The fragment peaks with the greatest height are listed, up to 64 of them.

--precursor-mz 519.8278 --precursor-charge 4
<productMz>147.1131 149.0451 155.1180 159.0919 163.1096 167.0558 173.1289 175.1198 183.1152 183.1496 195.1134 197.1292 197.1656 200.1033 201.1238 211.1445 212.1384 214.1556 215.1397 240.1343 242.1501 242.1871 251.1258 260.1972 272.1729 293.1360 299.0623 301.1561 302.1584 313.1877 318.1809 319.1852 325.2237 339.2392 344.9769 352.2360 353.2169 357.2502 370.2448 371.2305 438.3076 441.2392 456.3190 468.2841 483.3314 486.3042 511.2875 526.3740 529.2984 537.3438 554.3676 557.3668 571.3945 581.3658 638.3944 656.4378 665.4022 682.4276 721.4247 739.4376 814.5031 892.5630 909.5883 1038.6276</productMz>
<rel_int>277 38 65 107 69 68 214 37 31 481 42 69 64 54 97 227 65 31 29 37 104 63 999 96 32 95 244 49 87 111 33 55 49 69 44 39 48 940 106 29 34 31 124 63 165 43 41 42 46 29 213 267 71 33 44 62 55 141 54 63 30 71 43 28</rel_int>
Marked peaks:
y1 147.1131
y2 260.1972
y3 357.2502
y4 456.3190
y5 557.3668
y6 656.4378
y8 814.5031
b2 242.1871
b3 370.2448
b4 483.3314
b5 554.3676
b6 682.4276
b8 892.5630
y3-H2O 339.2392
y4-H2O 438.3076
y10-H2O 1038.6276
b3-H2O 352.2360
b3-NH3 353.2169
b5-NH3 537.3438
b6-NH3 665.4022
a5 526.3740
int. QLA 313.1877
int. IKE 371.2305
int. PIKE 468.2841
int. PIKEL 581.3658
ID: KIQLAQPIKELGTVTVPIK
Certainty: 99%
Alternative assignments: none
Chemical formula: C96H170N24O26; Theoretical neutral mass: 2075.2718 Da; Error: +4.9 ppm; Bonds covered: 13 of 18; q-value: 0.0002; Organism: Nitrospira moscoviensis; Residues the ladder does not order: K1-I2, P7-I8, K9-L11, G12-T13

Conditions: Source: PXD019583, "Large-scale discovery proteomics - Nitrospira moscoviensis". This sample is of Nitrospira moscoviensis origin. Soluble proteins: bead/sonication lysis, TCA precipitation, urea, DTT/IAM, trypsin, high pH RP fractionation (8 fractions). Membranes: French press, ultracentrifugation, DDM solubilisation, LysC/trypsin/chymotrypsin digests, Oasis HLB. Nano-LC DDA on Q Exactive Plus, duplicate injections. Proteolysis was carried out with trypsin.